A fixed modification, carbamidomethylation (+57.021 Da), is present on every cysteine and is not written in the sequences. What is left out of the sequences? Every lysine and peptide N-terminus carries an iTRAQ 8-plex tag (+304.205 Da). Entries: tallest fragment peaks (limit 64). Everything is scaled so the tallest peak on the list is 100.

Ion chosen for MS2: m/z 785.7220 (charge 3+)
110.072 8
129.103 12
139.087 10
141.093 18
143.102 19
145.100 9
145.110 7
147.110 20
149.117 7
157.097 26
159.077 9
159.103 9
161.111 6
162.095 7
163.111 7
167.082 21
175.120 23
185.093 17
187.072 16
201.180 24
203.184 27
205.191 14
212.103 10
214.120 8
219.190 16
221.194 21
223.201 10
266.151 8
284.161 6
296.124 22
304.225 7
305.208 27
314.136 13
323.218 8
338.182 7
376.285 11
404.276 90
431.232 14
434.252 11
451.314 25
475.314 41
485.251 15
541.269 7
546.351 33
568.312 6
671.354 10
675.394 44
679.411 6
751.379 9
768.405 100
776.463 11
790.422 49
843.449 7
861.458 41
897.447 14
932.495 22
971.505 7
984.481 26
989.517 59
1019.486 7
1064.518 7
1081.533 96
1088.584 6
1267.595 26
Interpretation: VAAEN[Deamidated]AAGVGEPSEPSVFYR
Posterior probability: 99%
PTMs: deamidation on N5
Theoretical neutral mass: 2354.1697 Da
Mass error: -10.8 ppm
Cleavages seen: 17 of 19
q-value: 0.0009
Neutral mass: 2354.144 Da
Labelled peaks:
110.072 8 ?
129.103 12 int. GV-CO
139.087 10 ?
141.093 18 ?
143.102 19 ?
145.100 9 ?
145.110 7 ?
147.110 20 ?
149.117 7 ?
157.097 26 int. GV
159.077 9 int. N[Deamidated]A-CO
159.103 9 ?
161.111 6 ?
162.095 7 ?
163.111 7 ?
167.082 21 int. PS-H2O
175.120 23 y1
185.093 17 int. PS
187.072 16 int. N[Deamidated]A
201.180 24 ?
203.184 27 ?
205.191 14 ?
212.103 10 ?
214.120 8 int. GVG
219.190 16 ?
221.194 21 ?
223.201 10 ?
266.151 8 int. PSV-H2O
284.161 6 int. PSV
296.124 22 int. EPS-H2O
304.225 7 ?
305.208 27 ?
314.136 13 int. EPS
323.218 8 ?
338.182 7 y2
376.285 11 a1
404.276 90 b1
431.232 14 ?
434.252 11 ?
451.314 25 ?
475.314 41 b2
485.251 15 y3
541.269 7 y9++
546.351 33 b3
568.312 6 ?
671.354 10 y5
675.394 44 b4
679.411 6 ?
751.379 9 y6-NH3
768.405 100 y6
776.463 11 ?
790.422 49 b5
843.449 7 b6-H2O
861.458 41 b6
897.447 14 y7
932.495 22 b7
971.505 7 b8-H2O
984.481 26 y8
989.517 59 b8
1019.486 7 ?
1064.518 7 y9-NH3
1081.533 96 y9
1088.584 6 b9
1267.595 26 y11

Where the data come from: The origin of the sample is Sus scrofa domesticus. Recorded for this sample: run type: fraction series; strain: Duroc x Landrace x Large White crossbred; material: longissimus dorsi skeletal muscle; multiplexed diets: control (1.31% lysine), lysine deficiency (0.83% lysine), lysine rescue, pooled reference; fraction: 8. The sample was digested using trypsin. The mass spectrometer used was Orbitrap Fusion, with HCD as the fragmentation method.